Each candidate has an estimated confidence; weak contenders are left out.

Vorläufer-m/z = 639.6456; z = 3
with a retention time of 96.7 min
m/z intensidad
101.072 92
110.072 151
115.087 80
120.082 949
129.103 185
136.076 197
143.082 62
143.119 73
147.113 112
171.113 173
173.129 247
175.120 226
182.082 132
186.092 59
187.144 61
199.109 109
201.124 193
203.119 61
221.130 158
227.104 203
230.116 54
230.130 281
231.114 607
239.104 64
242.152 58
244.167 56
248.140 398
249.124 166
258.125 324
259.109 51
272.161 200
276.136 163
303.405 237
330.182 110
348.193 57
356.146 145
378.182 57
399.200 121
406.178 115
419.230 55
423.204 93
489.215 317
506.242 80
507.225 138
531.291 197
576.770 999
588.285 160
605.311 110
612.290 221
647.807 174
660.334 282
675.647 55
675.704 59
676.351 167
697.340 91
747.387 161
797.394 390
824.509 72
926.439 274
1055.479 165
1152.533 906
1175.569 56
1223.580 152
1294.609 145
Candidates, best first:
1. QFFTVAAPEEHENLER	99%
Formula: C85H125N23O28
Matched intensity: 82%
Bond coverage: 12 of 15
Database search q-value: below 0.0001
Species: Drosophila melanogaster
Observed mass: 1915.915 Da
Order taken from the database: Q1-F2, N13-E15
Labelled peaks:
mz,ion
175.12,y1
531.29,y4
660.33,y5
797.39,y6
399.20,y6(2+)
926.44,y7
1055.48,y8
1152.53,y9
576.77,y9(2+)
1223.58,y10
612.29,y10(2+)
1294.61,y11
647.81,y11(2+)
697.34,y12(2+)
276.14,b2
423.20,b3
258.13,b2-18
259.11,b2-17
406.18,b3-17
506.24,b4-18
507.23,b4-17
605.31,b5-18
676.35,b6-18
747.39,b7-18
101.07,a1
248.14,a2
115.09,int AA-28
143.08,int AA
143.12,int VA-28
171.11,int VA
173.13,int TV-28
199.11,int PE-28
201.12,int TV
221.13,int FT-28
227.10,int PE
231.11,int FT-18
242.15,int VAA
249.12,int FT
272.16,int TVA
330.18,int FTV-18
348.19,int FTV
356.15,int PEE
419.23,int FTVA
110.07,immonium H
120.08,immonium F

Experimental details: In terms of species, the sample is from Drosophila melanogaster. The digest was prepared with trypsin. Fragmented using HCD.